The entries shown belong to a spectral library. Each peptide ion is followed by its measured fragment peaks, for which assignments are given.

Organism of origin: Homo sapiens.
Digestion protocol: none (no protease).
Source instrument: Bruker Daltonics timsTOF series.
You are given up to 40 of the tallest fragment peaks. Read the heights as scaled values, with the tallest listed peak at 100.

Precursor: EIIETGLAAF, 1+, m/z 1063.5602
```
414.230/14
472.233/20
473.229/12
485.256/39 = b4
486.280/11
496.271/14
512.232/17
514.281/21
530.238/16
541.282/13
543.275/21
553.317/13
557.324/14
568.294/17 = b5-H2O
579.310/16 = y6
585.320/22
586.308/37 = b5
601.275/12
607.302/31
625.314/64 = b6-H2O
627.349/15
643.323/90 = b6
654.350/12
656.354/19
672.316/13
696.349/18
698.398/15
708.360/11 = y7
714.363/70
720.383/12
728.415/35 = a7
738.398/31 = b7-H2O
756.407/79 = b7
785.398/33
799.453/17 = a8
809.431/41 = b8-H2O
827.444/100 = b8
880.476/17 = b9-H2O
898.483/56 = b9
1045.553/13 = precursor-H2O
```
How sure: 0.99